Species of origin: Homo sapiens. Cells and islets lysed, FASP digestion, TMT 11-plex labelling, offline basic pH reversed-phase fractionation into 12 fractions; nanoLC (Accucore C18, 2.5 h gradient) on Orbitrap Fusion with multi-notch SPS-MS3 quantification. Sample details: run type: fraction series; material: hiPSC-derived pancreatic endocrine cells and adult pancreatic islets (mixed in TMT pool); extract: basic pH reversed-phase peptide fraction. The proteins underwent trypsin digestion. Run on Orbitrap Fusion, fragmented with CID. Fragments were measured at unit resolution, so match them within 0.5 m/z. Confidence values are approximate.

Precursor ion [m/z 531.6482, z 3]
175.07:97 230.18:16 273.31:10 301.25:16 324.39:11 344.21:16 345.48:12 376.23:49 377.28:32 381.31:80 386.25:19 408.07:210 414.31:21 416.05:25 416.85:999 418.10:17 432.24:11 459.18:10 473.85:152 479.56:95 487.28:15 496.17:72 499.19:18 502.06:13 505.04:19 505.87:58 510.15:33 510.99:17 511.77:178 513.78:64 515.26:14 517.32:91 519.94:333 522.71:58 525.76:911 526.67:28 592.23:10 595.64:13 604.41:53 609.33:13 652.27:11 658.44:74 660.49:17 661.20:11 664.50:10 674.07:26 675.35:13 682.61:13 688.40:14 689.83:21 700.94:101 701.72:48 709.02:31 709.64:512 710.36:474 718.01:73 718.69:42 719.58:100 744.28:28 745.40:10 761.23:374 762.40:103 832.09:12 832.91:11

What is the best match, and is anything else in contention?
1. [TMT6plex]-RLFDANK[TMT6plex]DR (95%)

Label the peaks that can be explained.
y(1) = 175.07; y(8)²⁺ = 604.41; b(8)²⁺ = 709.64; b(8)-H2O²⁺ = 700.94; y(5)²⁺ or b(5)²⁺ = 416.85; b(6)²⁺ or b(8)³⁺ = 473.85; y(4) or b(4) = 761.23; precursor-H2O³⁺ = 525.76

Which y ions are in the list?
y1 and y8.

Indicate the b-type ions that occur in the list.
b8.